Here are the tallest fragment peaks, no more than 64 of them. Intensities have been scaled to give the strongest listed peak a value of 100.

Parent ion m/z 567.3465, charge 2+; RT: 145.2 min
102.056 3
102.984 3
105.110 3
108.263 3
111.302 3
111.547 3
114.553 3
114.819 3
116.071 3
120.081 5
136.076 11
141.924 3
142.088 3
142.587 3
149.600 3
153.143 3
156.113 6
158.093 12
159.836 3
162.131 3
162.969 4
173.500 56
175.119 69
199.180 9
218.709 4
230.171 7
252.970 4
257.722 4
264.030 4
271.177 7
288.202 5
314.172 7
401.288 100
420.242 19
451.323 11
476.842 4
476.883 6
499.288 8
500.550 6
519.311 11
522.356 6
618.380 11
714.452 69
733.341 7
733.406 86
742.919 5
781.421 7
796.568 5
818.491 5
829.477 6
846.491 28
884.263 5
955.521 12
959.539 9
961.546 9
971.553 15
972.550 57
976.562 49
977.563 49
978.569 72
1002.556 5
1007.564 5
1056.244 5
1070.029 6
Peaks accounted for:
y1-NH3	158.093
y1	175.119
y2-NH3	271.177
y2	288.202
int. VVD	314.172
y3	401.288
b1	420.242
y4-NH3	499.288
b2	519.311
b3	618.380
y6	714.452
b4	733.406
a5	818.491
b5	846.491
Candidates:
#1 [TMTpro]-DVVDLIR, confident, 98%
Modifications: a TMTpro tag on the N-terminus | Share of listed intensity explained: 46% | Cleavages seen: 6 of 6 | Stretches of unproven order: none

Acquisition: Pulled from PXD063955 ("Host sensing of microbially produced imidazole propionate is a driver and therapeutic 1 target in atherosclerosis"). The origin of the sample is Mus musculus. Peptides were generated by digestion with trypsin. Setup: Orbitrap Fusion, HCD.